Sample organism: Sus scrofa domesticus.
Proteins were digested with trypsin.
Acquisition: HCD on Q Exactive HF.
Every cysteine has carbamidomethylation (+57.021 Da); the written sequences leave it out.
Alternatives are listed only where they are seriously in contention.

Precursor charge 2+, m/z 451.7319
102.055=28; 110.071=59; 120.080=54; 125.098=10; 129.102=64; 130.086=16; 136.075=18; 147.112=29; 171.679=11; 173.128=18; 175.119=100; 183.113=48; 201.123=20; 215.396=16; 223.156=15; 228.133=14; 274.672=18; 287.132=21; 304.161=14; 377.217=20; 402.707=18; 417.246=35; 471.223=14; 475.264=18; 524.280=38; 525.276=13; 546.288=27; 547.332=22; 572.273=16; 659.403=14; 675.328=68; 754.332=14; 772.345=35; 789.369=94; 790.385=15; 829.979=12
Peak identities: 175.119 = y1 | 304.161 = y2 | 417.246 = y3 | 546.288 = y4 | 675.328 = y5 | 789.369 = y6 | 228.133 = b2 | 287.132 = y2-NH3 | 772.345 = y6-NH3 | 102.055 = Imm-E
First choice: LNEEIER
Certainty: 80%
Also possible: INEEIER (prob. 15%)
Mass alone cannot separate the I and L versions.
Measured neutral mass: 901.449 Da